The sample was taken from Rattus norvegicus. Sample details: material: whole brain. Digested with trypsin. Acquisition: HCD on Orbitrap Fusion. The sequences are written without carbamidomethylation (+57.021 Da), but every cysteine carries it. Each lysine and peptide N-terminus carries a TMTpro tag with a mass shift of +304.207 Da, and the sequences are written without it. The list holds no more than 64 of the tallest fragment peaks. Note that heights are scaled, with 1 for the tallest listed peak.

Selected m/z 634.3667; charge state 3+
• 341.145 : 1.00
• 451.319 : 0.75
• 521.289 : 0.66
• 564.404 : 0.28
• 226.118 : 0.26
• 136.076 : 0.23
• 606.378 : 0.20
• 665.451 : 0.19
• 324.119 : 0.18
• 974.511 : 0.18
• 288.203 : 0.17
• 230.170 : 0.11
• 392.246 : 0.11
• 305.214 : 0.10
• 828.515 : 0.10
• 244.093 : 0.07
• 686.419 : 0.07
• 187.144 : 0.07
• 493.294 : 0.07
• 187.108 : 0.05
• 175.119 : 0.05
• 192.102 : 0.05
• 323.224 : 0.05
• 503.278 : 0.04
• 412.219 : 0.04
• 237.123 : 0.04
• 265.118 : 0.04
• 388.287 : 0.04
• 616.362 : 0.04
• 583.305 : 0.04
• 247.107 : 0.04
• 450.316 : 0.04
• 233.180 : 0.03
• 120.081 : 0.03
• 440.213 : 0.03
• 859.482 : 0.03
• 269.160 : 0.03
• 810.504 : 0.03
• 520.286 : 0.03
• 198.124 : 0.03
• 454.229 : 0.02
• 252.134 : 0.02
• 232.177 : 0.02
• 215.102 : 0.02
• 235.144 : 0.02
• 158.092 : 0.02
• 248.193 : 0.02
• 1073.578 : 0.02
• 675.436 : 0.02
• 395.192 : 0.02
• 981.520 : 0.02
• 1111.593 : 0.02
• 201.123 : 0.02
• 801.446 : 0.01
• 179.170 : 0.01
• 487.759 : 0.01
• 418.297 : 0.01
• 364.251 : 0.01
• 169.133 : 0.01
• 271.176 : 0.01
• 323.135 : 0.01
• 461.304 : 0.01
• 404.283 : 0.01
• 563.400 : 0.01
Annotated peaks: 136.076 (Imm-Y), 187.108 (DV-CO internal), 198.124 (PQ-CO internal), 215.102 (DV internal), 226.118 (PQ internal), 237.123 (YT-CO internal), 244.093 (QD internal), 247.107 (YT-H2O internal), 265.118 (YT internal), 305.214 (tag ion), 341.145 (PQD internal), 364.251 (a1), 392.246 (b1), 440.213 (PQDV internal), 451.319 (y1), 454.229 (LPQD internal), 493.294 (a2), 503.278 (b2-H2O), 521.289 (b2), 564.404 (y2), 606.378 (a3), 616.362 (b3-H2O), 665.451 (y3), 810.504 (y4-H2O), 828.515 (y4), 859.482 (b5), 974.511 (b6), 1073.578 (b7)
Ranked matches:
1) SELPQDVYTIK	99%
Elemental formula: C74[13C]14H143N15[15N]4O26
Calculated mass: 1900.0803 Da
Share of listed intensity explained: 77%
Bonds covered: 8 of 10
Taxon: Rattus norvegicus
Neutral mass: 1900.078 Da
Residues the ladder does not order: L3-Q5